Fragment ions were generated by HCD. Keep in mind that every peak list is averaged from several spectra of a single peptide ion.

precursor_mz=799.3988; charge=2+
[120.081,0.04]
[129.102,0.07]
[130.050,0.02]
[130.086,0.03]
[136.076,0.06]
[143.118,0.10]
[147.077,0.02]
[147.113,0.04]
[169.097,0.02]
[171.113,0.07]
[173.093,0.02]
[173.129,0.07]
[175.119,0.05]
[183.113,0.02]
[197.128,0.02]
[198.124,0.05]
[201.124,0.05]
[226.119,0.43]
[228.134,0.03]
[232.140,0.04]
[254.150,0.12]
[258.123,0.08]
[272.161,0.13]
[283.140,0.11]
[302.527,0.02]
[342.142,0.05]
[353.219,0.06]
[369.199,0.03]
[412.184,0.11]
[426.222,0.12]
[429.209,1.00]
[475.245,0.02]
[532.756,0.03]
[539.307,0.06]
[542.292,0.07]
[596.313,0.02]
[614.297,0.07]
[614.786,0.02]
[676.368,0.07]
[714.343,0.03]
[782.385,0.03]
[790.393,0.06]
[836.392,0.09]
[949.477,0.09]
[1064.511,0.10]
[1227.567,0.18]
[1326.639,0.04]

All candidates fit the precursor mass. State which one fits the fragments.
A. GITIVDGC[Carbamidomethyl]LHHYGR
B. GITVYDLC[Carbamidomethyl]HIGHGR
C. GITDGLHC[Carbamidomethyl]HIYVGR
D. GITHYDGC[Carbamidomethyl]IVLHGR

B, i.e. GITVYDLC[Carbamidomethyl]HIGHGR. Count the b and y ions that match: 7 for A, 17 for B, 6 for C and 7 for D.

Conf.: very high, 99%
Peak annotations: y1 at 175.12; y2 at 232.14; y3 at 369.20; y4 at 426.22; y5 at 539.31; y6 at 676.37; y7 at 836.39; y8 at 949.48; y8++ at 475.25; y9 at 1064.51; y9++ at 532.76; y10 at 1227.57; y10++ at 614.30; y11 at 1326.64; y12++ at 714.34; b2 at 171.11; b3 at 272.16; b3-H2O at 254.15; b4-H2O at 353.22; a2 at 143.12; prec-H2O++ at 790.39; internal-TV-CO at 173.13; internal-TV-H2O at 183.11; internal-TV at 201.12; Imm-Y at 136.08